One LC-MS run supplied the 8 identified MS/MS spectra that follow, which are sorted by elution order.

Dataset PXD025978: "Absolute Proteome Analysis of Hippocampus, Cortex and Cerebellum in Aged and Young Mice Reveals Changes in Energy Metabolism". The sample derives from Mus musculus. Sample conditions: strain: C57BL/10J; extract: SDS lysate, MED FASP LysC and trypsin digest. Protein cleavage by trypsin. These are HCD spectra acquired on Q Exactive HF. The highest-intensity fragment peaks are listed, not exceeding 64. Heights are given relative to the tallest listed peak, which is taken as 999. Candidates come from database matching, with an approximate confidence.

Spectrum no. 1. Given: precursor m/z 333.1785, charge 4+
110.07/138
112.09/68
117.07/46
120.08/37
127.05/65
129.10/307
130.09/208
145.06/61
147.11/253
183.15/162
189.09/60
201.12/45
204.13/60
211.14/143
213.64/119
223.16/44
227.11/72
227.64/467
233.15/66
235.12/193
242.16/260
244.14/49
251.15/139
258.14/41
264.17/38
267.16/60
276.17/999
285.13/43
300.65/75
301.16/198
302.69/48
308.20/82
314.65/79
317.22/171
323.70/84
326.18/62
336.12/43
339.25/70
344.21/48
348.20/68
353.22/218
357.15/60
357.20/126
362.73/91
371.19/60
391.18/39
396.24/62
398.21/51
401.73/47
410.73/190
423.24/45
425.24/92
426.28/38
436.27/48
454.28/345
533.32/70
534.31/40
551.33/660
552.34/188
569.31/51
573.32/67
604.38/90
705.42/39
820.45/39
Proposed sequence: HGRNYIVVDEK
Posterior probability: 0.90
Interpreted peaks: 110.07 -> H immonium; 112.09 -> R-NH3 immonium; 129.10 -> y1-H2O; 130.09 -> y1-NH3; 147.11 -> y1; 258.14 -> y2-H2O; 314.65 -> b5(2+); 371.19 -> b6(2+); 391.18 -> y3; 398.21 -> y10(3+)

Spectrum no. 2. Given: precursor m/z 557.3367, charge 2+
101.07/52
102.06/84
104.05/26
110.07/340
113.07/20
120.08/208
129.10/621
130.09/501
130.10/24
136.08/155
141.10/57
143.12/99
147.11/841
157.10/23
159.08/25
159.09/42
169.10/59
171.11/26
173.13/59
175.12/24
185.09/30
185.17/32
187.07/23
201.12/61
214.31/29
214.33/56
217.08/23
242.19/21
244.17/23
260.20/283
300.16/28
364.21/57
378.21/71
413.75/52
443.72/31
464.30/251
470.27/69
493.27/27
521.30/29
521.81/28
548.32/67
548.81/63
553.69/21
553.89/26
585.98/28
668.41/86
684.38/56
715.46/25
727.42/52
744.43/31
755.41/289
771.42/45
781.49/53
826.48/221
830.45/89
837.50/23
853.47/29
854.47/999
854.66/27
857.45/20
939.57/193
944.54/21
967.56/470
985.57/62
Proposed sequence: ADLVREAVIK
Posterior probability: 0.99
Interpreted peaks: 102.06 -> E immonium; 129.10 -> y1-H2O; 130.09 -> y1-NH3; 143.12 -> internal AV-CO; 147.11 -> y1; 159.08 -> a2; 171.11 -> internal AV; 187.07 -> b2; 242.19 -> y2-H2O; 260.20 -> y2; 300.16 -> b3; 378.21 -> b7(2+); 464.30 -> y8(2+); 521.81 -> y9(2+); 684.38 -> b6; 715.46 -> y6; 755.41 -> b7; 826.48 -> a8; 854.47 -> b8; 939.57 -> a9; 967.56 -> b9

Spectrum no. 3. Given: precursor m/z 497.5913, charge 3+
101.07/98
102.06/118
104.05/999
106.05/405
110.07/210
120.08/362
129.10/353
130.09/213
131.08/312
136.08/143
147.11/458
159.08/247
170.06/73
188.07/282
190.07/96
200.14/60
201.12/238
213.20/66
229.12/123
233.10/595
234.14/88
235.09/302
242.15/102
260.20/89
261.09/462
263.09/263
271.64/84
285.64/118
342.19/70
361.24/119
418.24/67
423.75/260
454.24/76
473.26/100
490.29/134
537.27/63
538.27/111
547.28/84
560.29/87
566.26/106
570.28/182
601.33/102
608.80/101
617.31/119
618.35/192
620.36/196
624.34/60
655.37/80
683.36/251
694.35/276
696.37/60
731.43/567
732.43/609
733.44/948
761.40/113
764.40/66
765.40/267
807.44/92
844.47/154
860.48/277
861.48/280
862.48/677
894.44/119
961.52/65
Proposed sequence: SAVNSASIHNYLSK
Posterior probability: 0.99
Interpreted peaks: 110.07 -> H immonium; 129.10 -> y1-H2O; 130.09 -> y1-NH3; 131.08 -> a2; 136.08 -> Y immonium; 147.11 -> y1; 159.08 -> b2; 234.14 -> y2; 560.29 -> y10(2+); 608.80 -> y11-NH3(2+); 617.31 -> y11(2+); 624.34 -> y5; 761.40 -> y6; 961.52 -> y8

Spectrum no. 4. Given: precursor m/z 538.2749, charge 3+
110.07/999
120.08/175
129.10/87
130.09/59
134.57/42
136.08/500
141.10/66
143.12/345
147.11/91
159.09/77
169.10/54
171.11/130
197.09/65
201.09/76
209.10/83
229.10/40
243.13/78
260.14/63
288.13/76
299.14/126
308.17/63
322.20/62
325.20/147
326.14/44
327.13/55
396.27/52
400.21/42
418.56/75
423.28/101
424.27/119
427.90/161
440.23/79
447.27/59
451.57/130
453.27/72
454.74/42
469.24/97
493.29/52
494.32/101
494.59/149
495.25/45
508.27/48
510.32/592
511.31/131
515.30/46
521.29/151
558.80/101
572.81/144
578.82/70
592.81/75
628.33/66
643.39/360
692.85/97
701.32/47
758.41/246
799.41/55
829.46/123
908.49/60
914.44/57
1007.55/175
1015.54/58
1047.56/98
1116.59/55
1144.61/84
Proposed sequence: AVYYTWADPVGSRK
Posterior probability: 0.99
Interpreted peaks: 129.10 -> y1-H2O; 130.09 -> y1-NH3; 136.08 -> Y immonium; 143.12 -> a2; 147.11 -> y1; 159.09 -> W immonium; 171.11 -> b2; 322.20 -> y6(2+); 447.27 -> y4; 508.27 -> y9(2+); 558.80 -> y10(2+); 643.39 -> y6; 758.41 -> y7; 829.46 -> y8; 1015.54 -> y9; 1116.59 -> y10

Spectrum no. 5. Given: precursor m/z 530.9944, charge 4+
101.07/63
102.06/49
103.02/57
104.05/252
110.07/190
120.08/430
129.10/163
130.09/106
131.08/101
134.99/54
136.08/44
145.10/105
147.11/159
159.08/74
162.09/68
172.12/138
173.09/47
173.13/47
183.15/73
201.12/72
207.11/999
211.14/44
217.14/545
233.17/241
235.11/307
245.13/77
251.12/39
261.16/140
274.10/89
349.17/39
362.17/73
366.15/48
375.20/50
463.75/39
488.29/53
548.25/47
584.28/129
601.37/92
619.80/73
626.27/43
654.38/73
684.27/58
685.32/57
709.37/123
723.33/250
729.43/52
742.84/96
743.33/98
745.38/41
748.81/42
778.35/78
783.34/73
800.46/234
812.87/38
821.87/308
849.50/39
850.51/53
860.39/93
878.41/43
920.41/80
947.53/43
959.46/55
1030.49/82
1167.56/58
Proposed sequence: SFMISADMAHAVHPNYSDK
Posterior probability: 0.99
Interpreted peaks: 104.05 -> M immonium; 110.07 -> H immonium; 120.08 -> F immonium; 129.10 -> y1-H2O; 130.09 -> y1-NH3; 131.08 -> internal SA-CO; 136.08 -> Y immonium; 147.11 -> y1; 159.08 -> internal SA; 173.13 -> internal IS-CO; 201.12 -> internal IS; 207.11 -> a2; 217.14 -> internal MI-CO; 235.11 -> b2; 245.13 -> internal MI; 274.10 -> internal SAD; 349.17 -> y3; 362.17 -> y6(2+); 366.15 -> b3; 548.25 -> y15(3+); 584.28 -> y10(2+); 619.80 -> y11(2+); 626.27 -> y5; 685.32 -> y12(2+); 723.33 -> y6; 742.84 -> y13(2+); 743.33 -> y13(2+)+i; 778.35 -> y14(2+); 812.87 -> y15-H2O(2+); 821.87 -> y15(2+); 860.39 -> y7; 878.41 -> y16(2+); 959.46 -> y8; 1030.49 -> y9; 1167.56 -> y10

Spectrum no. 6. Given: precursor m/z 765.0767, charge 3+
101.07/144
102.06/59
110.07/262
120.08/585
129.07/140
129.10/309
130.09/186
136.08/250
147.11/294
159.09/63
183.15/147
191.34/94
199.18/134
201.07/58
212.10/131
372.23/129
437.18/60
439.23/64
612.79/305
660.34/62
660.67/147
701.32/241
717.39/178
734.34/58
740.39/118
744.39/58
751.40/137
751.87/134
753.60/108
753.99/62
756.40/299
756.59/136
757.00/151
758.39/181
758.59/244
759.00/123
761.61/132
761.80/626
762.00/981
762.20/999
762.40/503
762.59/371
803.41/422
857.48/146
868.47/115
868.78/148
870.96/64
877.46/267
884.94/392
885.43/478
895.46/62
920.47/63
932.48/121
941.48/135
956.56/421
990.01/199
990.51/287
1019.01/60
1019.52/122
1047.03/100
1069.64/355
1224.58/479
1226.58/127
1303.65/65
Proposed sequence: IASASRVTAVIPCFPYARQDK
Posterior probability: 0.90
Interpreted peaks: 101.07 -> Q immonium; 120.08 -> F immonium; 129.10 -> y1-H2O; 130.09 -> y1-NH3; 136.08 -> Y immonium; 147.11 -> y1; 439.23 -> y7(2+); 612.79 -> y10(2+); 660.34 -> y11-H2O(2+); 762.40 -> y6-H2O; 857.48 -> b9; 877.46 -> y7; 956.56 -> b10; 1069.64 -> b11; 1224.58 -> y10

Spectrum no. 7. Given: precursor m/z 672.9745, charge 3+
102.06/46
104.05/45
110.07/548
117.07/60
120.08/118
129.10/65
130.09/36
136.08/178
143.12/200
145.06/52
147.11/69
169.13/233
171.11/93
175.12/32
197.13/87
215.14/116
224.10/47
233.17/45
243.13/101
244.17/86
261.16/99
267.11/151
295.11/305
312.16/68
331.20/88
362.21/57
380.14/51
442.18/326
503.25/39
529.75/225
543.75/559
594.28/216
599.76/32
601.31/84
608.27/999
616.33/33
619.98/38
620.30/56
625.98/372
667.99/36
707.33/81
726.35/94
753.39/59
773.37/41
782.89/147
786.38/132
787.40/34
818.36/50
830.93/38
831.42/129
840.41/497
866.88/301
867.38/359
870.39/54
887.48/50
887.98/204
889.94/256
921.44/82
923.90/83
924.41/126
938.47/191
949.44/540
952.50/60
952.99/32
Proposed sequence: GLNPFERDSMYSQMWR
Posterior probability: 0.90
Interpreted peaks: 102.06 -> E immonium; 104.05 -> M immonium; 120.08 -> F immonium; 136.08 -> Y immonium; 143.12 -> a2; 171.11 -> b2; 175.12 -> y1; 620.30 -> y4; 707.33 -> y5; 818.36 -> y12(2+); 866.88 -> y13(2+); 867.38 -> y13(2+)+i; 870.39 -> y6; 923.90 -> y14(2+); 924.41 -> y14(2+)+i

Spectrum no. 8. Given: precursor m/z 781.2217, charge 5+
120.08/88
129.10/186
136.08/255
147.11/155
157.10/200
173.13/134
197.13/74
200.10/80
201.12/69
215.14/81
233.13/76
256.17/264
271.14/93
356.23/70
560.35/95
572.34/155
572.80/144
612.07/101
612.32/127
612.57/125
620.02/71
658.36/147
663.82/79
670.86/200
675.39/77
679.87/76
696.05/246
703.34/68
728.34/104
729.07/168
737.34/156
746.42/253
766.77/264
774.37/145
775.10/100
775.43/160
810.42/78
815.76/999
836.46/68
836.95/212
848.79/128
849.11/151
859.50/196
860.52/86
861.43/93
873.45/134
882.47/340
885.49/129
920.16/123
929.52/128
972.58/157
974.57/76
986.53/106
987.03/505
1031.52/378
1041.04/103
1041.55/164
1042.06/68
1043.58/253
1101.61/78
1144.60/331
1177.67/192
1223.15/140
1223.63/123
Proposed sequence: VYTRPEDLGLLTVPATQREESGSSLTEILADGRLSK
Posterior probability: 0.90
Interpreted peaks: 129.10 -> y1-H2O; 136.08 -> Y immonium; 147.11 -> y1; 173.13 -> internal TV-CO; 197.13 -> internal VP; 201.12 -> internal TV; 215.14 -> internal LT; 560.35 -> y5; 572.80 -> b10(2+); 658.36 -> y6-NH3; 670.86 -> b12-H2O(2+); 675.39 -> y6; 679.87 -> b12(2+); 746.42 -> y7; 815.76 -> y23(3+); 848.79 -> y24(3+); 859.50 -> y8; 873.45 -> y17-NH3(2+); 882.47 -> y25(3+); 920.16 -> y26(3+); 972.58 -> y9; 1031.52 -> b9; 1144.60 -> b10; 1223.15 -> y23(2+); 1223.63 -> b34(3+)